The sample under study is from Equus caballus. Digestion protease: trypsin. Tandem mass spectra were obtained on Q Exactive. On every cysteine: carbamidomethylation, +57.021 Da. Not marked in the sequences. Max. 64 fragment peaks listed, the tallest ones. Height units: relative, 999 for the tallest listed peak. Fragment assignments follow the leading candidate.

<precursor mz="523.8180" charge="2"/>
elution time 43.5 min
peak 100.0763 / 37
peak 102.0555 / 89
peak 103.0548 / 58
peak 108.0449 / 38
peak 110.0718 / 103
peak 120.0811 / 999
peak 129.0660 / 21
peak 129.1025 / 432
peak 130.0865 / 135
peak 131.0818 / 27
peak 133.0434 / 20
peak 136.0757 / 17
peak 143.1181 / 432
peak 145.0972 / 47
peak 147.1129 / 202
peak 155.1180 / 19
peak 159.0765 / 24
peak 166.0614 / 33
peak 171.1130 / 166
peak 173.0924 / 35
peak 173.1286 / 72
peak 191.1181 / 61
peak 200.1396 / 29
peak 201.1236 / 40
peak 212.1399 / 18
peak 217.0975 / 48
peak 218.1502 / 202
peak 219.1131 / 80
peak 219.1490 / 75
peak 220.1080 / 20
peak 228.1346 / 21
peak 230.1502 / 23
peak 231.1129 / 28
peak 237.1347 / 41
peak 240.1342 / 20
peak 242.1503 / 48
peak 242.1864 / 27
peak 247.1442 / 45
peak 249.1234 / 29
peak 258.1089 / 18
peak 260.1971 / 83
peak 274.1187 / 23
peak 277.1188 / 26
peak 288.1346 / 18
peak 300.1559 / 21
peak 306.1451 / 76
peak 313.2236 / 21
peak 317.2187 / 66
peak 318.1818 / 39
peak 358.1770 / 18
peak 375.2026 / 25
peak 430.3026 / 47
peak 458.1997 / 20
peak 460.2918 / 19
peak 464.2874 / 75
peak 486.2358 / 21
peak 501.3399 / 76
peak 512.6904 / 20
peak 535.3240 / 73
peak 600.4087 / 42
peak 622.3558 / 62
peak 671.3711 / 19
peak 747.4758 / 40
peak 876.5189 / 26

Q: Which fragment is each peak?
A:
147.1129 y1
260.1971 y2
600.4087 y5
747.4758 y6
876.5189 y7
171.1130 b2
300.1559 b3
129.1025 y1-H2O
130.0865 y1-NH3
242.1864 y2-H2O
143.1181 a2
200.1396 internal NL-CO
228.1346 internal NL
249.1234 internal EF-CO
277.1188 internal EF
375.2026 internal FNL
102.0555 Imm-E
120.0811 Imm-F

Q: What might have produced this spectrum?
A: VAEFNLLLK (high, 99%)